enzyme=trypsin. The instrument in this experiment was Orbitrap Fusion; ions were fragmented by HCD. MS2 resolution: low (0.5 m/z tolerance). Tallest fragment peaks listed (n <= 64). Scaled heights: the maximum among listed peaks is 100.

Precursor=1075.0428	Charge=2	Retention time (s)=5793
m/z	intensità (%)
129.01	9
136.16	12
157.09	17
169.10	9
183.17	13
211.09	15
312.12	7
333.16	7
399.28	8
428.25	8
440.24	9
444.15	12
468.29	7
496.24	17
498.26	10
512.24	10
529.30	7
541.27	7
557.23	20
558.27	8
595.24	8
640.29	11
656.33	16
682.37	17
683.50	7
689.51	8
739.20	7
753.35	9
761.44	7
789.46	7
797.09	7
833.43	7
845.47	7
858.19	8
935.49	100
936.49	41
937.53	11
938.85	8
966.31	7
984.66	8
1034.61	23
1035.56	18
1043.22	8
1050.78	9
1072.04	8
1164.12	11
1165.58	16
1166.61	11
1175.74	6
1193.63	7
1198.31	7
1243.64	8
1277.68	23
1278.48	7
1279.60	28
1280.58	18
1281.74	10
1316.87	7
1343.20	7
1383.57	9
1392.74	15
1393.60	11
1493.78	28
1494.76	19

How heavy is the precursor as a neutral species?
The value is 2148.071 Da, the product of (m/z − 1.00728) and 2.

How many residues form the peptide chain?
A total of 21 residues.

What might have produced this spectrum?
  GAEDALVTLNMVPGVSVYGEK (0.99)

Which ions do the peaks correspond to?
{"b_2+": 129.01, "imm Y": 136.16, "y_3+": 333.16, "b_5+": 444.15, "y_4+": 496.24, "a_6+": 529.30, "b_6+": 557.23, "b_6+ M+1": 558.27, "y_5+": 595.24, "y_12++": 640.29, "b_7+": 656.33, "y_6+": 682.37, "y_6+ M+1": 683.50, "y_15++": 797.09, "y_9+": 935.49, "y_9+ M+1": 936.49, "y_10+": 1034.61, "y_10+ M+1": 1035.56, "y_11+": 1165.58, "y_11+ M+1": 1166.61, "y_12+": 1279.60, "y_12+ M+1": 1280.58, "y_13+": 1392.74, "y_13+ M+1": 1393.60, "y_14+": 1493.78, "y_14+ M+1": 1494.76}

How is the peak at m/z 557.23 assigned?
The signal at m/z 557.23 is annotated b_6+: the first 6 residues (GAEDAL), charge 1+.

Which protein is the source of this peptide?
RNA 2'-O-methyltransferase FBLL1 (Fbll1, Q80WS3), residues 95 to 115.

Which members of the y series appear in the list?
y3, y4, y5, y6, y9, y10, y11, y12, y13, y14 and y15.

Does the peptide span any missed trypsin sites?
No missed cleavages.